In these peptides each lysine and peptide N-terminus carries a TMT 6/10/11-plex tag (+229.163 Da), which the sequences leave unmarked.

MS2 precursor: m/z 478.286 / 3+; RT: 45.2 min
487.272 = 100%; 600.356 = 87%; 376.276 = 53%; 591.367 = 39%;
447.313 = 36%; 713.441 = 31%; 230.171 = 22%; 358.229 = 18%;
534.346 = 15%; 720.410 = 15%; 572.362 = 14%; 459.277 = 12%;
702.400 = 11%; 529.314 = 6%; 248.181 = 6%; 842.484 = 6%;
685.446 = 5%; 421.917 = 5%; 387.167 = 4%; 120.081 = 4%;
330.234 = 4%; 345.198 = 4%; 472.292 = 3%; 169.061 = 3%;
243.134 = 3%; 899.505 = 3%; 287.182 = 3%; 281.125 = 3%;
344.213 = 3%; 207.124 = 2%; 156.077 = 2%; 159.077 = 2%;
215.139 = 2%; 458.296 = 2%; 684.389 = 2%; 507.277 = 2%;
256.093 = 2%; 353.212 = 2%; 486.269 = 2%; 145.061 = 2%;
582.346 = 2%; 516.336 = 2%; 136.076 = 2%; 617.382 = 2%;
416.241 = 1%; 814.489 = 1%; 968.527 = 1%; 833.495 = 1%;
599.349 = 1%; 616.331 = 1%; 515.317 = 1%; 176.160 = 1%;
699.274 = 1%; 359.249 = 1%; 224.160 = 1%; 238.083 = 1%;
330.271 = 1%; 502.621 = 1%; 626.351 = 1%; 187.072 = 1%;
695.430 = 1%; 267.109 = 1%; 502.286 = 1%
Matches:
#1 QELLEGSAK (prob. 99%)
Monoisotopic mass: 1431.8339 Da | Bond coverage: 8 of 8 | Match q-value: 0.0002 | Organism: Drosophila melanogaster | Stretches of unproven order: none
Fragment annotation: int(GS) (145.06), int(SA) (159.08), int(EG-H2O) (169.06), int(EG) (187.07), int(EL-CO) (215.14), y2^2 (224.16), whole tag (230.17), int(EL) (243.13), y4-H2O^2 (287.18), a1 (330.23), b1 (358.23), y1-NH3 (359.25), y1 (376.28), y2 (447.31), a2 (459.28), b2 (487.27), y3-H2O (516.34), y8-H2O^2 (529.31), y3 (534.35), a3 (572.36), b3-H2O (582.35), y4 (591.37), b3 (600.36), a4 (685.45), b4-H2O (695.43), y5-H2O (702.40), b4 (713.44), y5 (720.41), a5 (814.49), y6 (833.50), b5 (842.48), b6 (899.51), b7-H2O (968.53)

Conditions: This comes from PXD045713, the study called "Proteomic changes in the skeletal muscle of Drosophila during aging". Species: Drosophila melanogaster. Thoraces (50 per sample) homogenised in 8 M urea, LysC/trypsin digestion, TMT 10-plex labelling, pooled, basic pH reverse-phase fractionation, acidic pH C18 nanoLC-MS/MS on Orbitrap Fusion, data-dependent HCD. Experimental condition: run type: fraction series; strain: w1118; material: thorax (skeletal muscle), male; mixed conditions: age 1 week and 8 weeks; fraction: 15. The digesting enzyme was trypsin. The spectra come from Orbitrap Fusion, and fragmentation was by HCD.